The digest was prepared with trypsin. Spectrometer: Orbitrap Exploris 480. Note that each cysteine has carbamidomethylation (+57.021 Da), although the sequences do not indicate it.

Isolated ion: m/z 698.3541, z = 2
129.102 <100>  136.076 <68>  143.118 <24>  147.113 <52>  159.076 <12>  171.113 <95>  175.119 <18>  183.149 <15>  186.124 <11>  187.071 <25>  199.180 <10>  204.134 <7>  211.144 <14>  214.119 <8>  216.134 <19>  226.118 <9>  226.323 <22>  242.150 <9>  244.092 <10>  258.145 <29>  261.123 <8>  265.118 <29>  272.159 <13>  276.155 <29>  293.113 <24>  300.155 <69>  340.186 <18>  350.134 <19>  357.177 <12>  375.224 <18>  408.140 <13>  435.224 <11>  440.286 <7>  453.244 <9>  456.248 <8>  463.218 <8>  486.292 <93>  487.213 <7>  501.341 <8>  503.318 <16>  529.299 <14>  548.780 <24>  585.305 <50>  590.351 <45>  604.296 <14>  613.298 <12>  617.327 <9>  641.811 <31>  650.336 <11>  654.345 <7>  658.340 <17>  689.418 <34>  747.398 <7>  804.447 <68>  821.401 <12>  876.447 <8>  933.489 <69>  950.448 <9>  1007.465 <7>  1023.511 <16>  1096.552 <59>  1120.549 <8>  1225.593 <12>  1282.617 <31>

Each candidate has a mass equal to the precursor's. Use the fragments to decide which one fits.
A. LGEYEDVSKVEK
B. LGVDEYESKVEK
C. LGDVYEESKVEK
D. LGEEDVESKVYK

Option: A; peptide: LGEYEDVSKVEK.

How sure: 99%
Fragment matches: 129.102 is y1-H2O+ | 136.076 is Y immonium | 143.118 is a2+ | 147.113 is y1+ | 159.076 is GE-CO internal | 171.113 is b2+ | 187.071 is GE internal | 216.134 is SK internal | 258.145 is y2-H2O+ | 265.118 is EY-CO internal | 272.159 is a3+ | 276.155 is y2+ | 293.113 is EY internal | 300.155 is b3+ | 350.134 is GEY internal | 375.224 is y3+ | 408.140 is YED internal | 435.224 is a4+ | 463.218 is b4+ | 486.292 is y4-NH3+ | 503.318 is y4+ | 548.780 is y9++ | 590.351 is y5+ | 604.296 is y10-H2O++ | 613.298 is y10++ | 641.811 is y11++ | 689.418 is y6+ | 804.447 is y7+ | 933.489 is y8+ | 1096.552 is y9+ | 1120.549 is b10+ | 1225.593 is y10+ | 1282.617 is y11+